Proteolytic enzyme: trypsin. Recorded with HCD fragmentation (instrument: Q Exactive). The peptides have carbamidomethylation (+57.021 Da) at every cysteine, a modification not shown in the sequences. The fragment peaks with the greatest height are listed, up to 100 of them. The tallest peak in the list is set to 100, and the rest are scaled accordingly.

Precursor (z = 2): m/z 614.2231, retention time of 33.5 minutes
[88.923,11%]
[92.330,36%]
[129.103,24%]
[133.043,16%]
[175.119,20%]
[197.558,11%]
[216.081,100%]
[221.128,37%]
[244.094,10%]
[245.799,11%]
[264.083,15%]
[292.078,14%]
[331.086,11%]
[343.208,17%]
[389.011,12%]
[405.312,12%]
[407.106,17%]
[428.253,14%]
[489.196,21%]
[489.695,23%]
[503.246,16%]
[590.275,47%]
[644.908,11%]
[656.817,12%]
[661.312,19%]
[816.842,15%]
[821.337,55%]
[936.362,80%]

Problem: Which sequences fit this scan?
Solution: CMDCASCPAR
Match probability: 0.99

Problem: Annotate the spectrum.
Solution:
m/z 133.043: a_1
m/z 175.119: y_1
m/z 264.083: a_2
m/z 292.078: b_2
m/z 343.208: y_3
m/z 407.106: b_3
m/z 503.246: y_4
m/z 590.275: y_5
m/z 661.312: y_6
m/z 821.337: y_7
m/z 936.362: y_8